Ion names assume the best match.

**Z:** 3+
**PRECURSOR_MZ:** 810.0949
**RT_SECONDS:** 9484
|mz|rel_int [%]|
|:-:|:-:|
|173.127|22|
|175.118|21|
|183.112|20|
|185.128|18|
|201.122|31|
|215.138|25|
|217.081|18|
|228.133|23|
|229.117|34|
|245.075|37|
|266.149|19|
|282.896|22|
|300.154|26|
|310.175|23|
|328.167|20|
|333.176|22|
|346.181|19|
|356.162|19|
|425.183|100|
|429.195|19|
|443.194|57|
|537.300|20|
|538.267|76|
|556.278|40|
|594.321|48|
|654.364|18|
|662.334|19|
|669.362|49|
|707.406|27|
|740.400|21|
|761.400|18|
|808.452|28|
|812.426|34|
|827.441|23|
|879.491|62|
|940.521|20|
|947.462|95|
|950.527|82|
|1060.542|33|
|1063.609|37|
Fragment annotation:
333.18 y3+
662.33 y6+
761.40 y7+
947.46 y9+
1060.54 y10+
228.13 b2+
827.44 b7+
940.52 b8+
Top hit: QVNILMQLLDEALGEVDTIEGK (fairly confident, 90%)
Mods: none
Matched intensity: 19%
Cleavages seen: 8 of 21
Protein's organism: Sparus aurata
Observed mass: 2427.263 Da

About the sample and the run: Source organism: Sparus aurata. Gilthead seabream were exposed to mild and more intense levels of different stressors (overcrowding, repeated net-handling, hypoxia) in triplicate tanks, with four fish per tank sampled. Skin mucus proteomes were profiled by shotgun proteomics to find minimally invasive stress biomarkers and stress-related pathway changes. Recorded for this sample: material: skin mucus; treatment: hypoxia. Protease for the digest: trypsin. Recorded on Q Exactive.